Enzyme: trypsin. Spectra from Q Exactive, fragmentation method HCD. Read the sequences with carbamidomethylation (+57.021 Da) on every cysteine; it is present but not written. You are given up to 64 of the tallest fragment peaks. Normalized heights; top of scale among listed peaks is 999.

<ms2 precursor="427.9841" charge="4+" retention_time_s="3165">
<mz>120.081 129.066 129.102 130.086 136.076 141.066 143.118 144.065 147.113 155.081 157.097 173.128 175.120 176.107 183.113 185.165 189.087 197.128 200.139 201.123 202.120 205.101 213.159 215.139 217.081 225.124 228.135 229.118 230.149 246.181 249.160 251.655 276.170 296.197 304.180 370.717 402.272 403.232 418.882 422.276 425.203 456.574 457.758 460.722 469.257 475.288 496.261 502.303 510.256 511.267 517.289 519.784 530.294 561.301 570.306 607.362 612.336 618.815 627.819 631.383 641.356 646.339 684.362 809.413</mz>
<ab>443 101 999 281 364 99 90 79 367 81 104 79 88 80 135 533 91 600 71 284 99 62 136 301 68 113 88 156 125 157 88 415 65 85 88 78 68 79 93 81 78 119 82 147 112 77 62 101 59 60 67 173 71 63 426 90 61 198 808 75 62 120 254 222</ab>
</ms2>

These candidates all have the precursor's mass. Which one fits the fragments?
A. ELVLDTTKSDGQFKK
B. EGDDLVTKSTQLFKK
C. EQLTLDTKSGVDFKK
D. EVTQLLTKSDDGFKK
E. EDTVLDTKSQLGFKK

Answer: A

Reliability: very strong, 99%
Peaks accounted for:
immonium F	120.081
y1-18	129.102
y1-17	130.086
y1	147.113
a2	215.139
b2-18	225.124
y5(2+)	304.180
y11(3+)	418.882
y3	422.276
y12(3+)	456.574
y8(2+)	469.257
y9-17(2+)	511.267
y9(2+)	519.784
y10-18(2+)	561.301
b5	570.306
y5	607.362
y11-18(2+)	618.815
y11(2+)	627.819
y12(2+)	684.362
y7	809.413